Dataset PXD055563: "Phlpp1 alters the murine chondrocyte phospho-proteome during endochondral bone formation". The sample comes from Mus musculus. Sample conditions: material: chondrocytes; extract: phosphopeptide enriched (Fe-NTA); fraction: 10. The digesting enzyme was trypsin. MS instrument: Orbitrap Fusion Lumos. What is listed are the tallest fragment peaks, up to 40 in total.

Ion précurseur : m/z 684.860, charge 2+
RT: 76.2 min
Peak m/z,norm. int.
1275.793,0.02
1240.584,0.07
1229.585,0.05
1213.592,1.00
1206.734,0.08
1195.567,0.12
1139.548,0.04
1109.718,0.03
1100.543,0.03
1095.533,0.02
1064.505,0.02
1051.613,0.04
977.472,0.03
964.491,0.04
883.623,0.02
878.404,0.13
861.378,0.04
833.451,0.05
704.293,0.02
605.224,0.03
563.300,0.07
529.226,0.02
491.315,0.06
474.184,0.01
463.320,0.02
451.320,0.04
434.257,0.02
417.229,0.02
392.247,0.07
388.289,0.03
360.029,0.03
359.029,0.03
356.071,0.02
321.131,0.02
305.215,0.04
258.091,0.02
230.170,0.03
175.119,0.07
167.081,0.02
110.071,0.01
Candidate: (+304.21)-SVPMGGMMVR
Confidence: 0.99
Lower-ranked matches: none
PTMs: a TMTpro tag on the N-terminus
Molecular formula: C51[13C]7H102N14[15N]2O15S3
Protein match: Proteasome subunit beta type-6 (Psmb6, Q60692)
Protein's organism: Mus musculus
Neutral mass: 1367.705 Da
Peptide ends: one end was not made by the enzyme
Residues whose order the peaks leave open: P3-G6
What each peak is: 878.404 -> y8 | 392.247 -> b1 | 175.119 -> y1 | 491.315 -> b2 | 833.451 -> b6 | 964.491 -> b7 | 861.378 -> y8-NH3 | 305.215 -> cleaved tag | 605.224 -> int. PMGGMM | 977.472 -> y9 | 463.320 -> a2 | 1095.533 -> b8 | 474.184 -> int. PMGGM